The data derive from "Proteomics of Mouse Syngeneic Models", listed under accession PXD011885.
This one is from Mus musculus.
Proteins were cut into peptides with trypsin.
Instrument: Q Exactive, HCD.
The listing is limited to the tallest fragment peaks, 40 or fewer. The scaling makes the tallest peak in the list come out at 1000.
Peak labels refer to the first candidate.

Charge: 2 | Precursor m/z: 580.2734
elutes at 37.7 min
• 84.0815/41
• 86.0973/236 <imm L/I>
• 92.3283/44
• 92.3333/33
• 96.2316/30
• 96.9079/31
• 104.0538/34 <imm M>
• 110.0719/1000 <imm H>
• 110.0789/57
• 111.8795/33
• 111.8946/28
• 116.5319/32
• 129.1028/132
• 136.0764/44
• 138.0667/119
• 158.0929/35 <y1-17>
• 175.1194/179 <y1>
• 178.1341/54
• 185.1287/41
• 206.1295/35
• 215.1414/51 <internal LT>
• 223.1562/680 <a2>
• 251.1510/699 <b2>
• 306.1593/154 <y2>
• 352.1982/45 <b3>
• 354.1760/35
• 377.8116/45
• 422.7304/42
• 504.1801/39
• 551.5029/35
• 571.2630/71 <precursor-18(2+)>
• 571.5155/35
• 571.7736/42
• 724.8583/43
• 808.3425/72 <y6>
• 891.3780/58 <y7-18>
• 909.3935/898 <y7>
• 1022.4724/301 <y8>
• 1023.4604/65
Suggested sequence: HLTMQNEMR
Conf.: 99%
PTMs: none | Elemental formula: C46H78N16O15S2 | Calculated monoisotopic mass: 1158.5274 Da | Precursor error: +4.2 ppm | Intensity explained: 80% | Cleavages seen: 5 of 8 | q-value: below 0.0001 | Taxon: Mus musculus | Measured neutral mass: 1158.532 Da | Order not shown by the fragments: M4-E7